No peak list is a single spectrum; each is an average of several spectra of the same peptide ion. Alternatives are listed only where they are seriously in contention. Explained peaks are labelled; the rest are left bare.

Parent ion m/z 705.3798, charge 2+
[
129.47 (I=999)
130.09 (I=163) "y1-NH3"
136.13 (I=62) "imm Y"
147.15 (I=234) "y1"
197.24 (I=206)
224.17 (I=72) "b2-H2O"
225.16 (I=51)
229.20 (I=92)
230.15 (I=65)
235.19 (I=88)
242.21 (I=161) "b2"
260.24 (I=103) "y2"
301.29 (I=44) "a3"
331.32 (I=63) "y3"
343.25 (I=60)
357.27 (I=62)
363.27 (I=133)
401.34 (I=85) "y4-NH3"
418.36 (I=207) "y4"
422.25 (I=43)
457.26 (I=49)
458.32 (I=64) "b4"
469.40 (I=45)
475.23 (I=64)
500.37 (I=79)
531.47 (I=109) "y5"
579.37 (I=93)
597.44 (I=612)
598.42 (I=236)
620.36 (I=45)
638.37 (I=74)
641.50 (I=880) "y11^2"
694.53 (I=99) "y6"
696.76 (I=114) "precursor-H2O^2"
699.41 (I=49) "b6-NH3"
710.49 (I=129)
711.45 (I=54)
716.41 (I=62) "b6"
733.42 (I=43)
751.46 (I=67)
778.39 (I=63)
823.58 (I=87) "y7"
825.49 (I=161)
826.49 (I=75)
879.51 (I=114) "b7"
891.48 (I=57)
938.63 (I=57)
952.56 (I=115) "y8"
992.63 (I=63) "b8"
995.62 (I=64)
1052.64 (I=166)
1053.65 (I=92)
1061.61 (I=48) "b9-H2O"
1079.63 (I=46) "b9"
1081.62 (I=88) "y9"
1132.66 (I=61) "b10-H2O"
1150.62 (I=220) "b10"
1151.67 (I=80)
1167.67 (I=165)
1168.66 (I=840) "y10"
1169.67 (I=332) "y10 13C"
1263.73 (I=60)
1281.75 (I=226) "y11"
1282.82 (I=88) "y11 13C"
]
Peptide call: KISEEEYISAIK
P(correct): 0.99
PTMs: none
Calculated monoisotopic mass: 1408.7450 Da
Order not shown by the fragments: none

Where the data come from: Sample from Zea mays. The technique used to fragment the peptides was HCD. Fragment m/z values are accurate only to about 0.5.